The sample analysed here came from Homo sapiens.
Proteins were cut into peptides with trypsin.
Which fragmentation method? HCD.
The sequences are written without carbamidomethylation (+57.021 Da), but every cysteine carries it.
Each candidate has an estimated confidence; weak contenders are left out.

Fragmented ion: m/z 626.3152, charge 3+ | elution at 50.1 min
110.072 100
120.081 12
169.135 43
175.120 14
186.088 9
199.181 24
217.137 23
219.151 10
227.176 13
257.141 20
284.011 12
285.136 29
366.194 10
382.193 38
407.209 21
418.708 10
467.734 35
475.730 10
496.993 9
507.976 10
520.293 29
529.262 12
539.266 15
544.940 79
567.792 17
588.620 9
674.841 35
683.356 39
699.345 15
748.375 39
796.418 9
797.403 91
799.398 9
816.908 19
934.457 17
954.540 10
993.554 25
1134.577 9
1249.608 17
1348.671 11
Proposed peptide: LMHFVN[+0.9840]SLHNYIMTR
Reliability: 99%
Chemical formula: C84H129N23O22S2
Precursor mass error: +6.1 ppm
Bond coverage: 12 of 14
Taxon: Homo sapiens
Order taken from the database: S7-L8, M13-T14
Peak labels: 110.072 [imm H] | 120.081 [imm F] | 175.120 [y1] | 217.137 [a2] | 257.141 [internal HF-CO] | 285.136 [internal HF] | 382.193 [b3] | 407.209 [y3] | 467.734 [y7++] | 520.293 [y4] | 529.262 [b4] | 544.940 [y13+++] | 567.792 [y9++] | 588.620 [y14+++] | 674.841 [y11++] | 683.356 [y5] | 748.375 [y12++] | 797.403 [y6] | 816.908 [y13++] | 934.457 [y7] | 1134.577 [y9] | 1249.608 [y10] | 1348.671 [y11]